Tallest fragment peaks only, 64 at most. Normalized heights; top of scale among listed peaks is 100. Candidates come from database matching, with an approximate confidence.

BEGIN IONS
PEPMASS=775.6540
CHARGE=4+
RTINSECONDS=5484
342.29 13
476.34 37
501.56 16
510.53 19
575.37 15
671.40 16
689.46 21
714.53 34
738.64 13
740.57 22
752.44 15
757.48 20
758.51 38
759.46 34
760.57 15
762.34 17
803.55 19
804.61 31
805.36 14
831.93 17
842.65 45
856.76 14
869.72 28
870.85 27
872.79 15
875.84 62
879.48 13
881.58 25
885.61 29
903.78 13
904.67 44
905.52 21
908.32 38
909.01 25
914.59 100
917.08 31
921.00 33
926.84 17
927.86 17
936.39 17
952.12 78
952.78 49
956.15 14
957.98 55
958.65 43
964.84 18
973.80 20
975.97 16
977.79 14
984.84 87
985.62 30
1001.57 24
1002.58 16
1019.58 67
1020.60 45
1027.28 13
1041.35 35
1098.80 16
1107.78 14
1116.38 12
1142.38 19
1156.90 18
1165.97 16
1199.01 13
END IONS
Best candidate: DLLSELVVDAVLAVKDDDGIDTNNVSIEK
How sure: almost certain, 99%
Formula: C133H223N33O51 | Cleavages seen: 13 of 28 | Species: Haloferax volcanii
Identified fragments: b3 (342.29) | y4 (476.34) | y9(2+) (510.53) | y5 (575.37) | b6 or y6-18 (671.40) | y6 (689.46) | y7 (803.55) | b8 (869.72) | y16(2+) (881.58) | y8 (904.67) | y8 isotope (905.52) | y17(2+) (917.08) | b18(2+) (956.15) | y18(2+) (973.80) | b19(2+) or b9 (984.84) | y9-18 (1001.57) | y9-18 isotope (1002.58) | y9 (1019.58) | y9 isotope (1020.60) | b20(2+) (1041.35) | b21(2+) (1098.80) | y21(2+) (1116.38) | y22(2+) (1165.97)

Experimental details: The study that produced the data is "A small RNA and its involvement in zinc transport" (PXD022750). Sample organism: Haloferax volcanii. Cells lysed by sonication; cytosolic and membrane fractions separated by ultracentrifugation; 20 µg protein by 1D SDS-PAGE, 10 gel slices, in-gel trypsin digestion; C18 nano-LC (EASY-nLC II), 86 min gradient, LTQ Orbitrap Velos Pro, label-free. Sample details: strain: H66; genotype: wild type; material: cells; extract: cytosolic fraction; medium: Hv-Ca medium with uracil; time: exponential phase (OD650 0.6-0.74). Proteins were subjected to digestion with trypsin. MS instrument: LTQ Orbitrap Velos | fragmentation: CID. Fragment m/z values are accurate only to about 0.5.